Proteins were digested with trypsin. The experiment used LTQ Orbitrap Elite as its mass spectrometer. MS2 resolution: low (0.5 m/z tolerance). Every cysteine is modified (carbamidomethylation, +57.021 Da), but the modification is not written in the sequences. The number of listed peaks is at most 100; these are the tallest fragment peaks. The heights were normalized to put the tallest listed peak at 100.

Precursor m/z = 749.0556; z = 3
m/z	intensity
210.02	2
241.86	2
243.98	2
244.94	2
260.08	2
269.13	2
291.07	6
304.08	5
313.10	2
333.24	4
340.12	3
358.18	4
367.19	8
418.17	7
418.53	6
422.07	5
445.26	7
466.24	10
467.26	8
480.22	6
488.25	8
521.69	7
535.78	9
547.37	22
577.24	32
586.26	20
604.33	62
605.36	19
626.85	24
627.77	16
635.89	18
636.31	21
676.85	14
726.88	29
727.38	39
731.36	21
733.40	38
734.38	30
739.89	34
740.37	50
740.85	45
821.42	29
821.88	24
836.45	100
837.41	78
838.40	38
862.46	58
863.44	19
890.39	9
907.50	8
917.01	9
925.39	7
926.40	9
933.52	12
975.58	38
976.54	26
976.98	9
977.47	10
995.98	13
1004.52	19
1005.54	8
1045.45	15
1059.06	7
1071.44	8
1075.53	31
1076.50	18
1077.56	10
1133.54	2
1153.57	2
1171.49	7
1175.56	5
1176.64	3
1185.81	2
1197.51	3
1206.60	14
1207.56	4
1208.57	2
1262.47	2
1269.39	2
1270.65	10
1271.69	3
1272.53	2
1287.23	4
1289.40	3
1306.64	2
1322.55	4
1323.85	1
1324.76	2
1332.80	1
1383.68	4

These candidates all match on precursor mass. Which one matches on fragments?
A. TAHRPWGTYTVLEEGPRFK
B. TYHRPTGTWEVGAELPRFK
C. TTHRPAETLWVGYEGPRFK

(A)

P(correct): 99%
Peaks accounted for:
367.19 → y6(2+)
466.24 → b4
488.25 → y8(2+)
535.78 → b9(2+)
547.37 → y4
577.24 → b10-18(2+)
586.26 → b10(2+)
604.33 → y5
605.36 → y5 13C
626.85 → b11-18(2+)
636.31 → b11(2+)
731.36 → b6-18
733.40 → y6
739.89 → y13-18(2+)
821.42 → b14(2+)
862.46 → y7
863.44 → y7 13C
890.39 → y15(2+) or b8-17
907.50 → b8
975.58 → y8
976.98 → b17(2+)
1153.57 → b10-18
1171.49 → b10
1175.56 → y10
1176.64 → y10 13C
1270.65 → b11
1271.69 → b11 13C
1383.68 → b12